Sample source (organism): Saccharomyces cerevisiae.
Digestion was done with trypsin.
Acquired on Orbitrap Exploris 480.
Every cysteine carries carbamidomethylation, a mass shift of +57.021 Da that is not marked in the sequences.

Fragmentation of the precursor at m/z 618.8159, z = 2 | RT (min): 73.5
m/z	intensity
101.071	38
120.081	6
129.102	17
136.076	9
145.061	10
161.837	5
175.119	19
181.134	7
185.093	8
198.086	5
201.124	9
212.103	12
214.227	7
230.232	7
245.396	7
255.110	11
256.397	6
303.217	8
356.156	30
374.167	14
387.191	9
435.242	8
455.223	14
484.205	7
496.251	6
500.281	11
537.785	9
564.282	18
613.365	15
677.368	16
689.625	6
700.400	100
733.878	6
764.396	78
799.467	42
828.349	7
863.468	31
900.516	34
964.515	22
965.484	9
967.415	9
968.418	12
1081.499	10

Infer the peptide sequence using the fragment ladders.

The 2+ precursor at m/z 618.8159 corresponds to a neutral mass of 1235.617 Da.

y ions: C-terminus first, starting mass water plus a proton (19.018):
y1 175.119: +156.101 = R
y3 435.242: +260.123 = a mass that would fit L/I + M(+15.99), or P + Y
y4 564.282: +129.040 = E
y5 677.368: +113.086 = L/I
y6 764.396: +87.028 = S
y7 863.468: +99.072 = V
y8 964.515: +101.047 = T
MH+ minus the last y ion: 272.11 = a stretch of undetermined residues

The b series is read from the N-terminus and starts from a proton (1.007):
b2 145.061: +144.054 = a mass that would fit G + S
b4 374.167: +229.106 = a mass that would fit Q + T

Joining the ladders at b 145.061 and y 964.515: 128.06 = Q

Together the steps give <gap 144.054>QTVSLE<gap 260.123>R, with each open stretch written as its mass. L stands for leucine or isoleucine, which have the same mass.

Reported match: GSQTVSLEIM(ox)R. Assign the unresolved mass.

144.054 = GS (calculated 144.053)
260.123 = IM(ox) (calculated 260.119)
The peptide's calculated mass is 1235.618 Da.

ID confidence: very strong, 99%
Assignments:
  700.400 y6-64
  764.396 y6
  799.467 y7-64
  101.071 immonium Q
  900.516 y8-64
  863.468 y7
  356.156 b4-18
  964.515 y8
  175.119 y1
  564.282 y4
  677.368 y5
  613.365 y5-64
  455.223 b5-18
  374.167 b4
  500.281 y4-64
  255.110 b3-18
  145.061 b2
  537.785 y9-18^2
  435.242 y3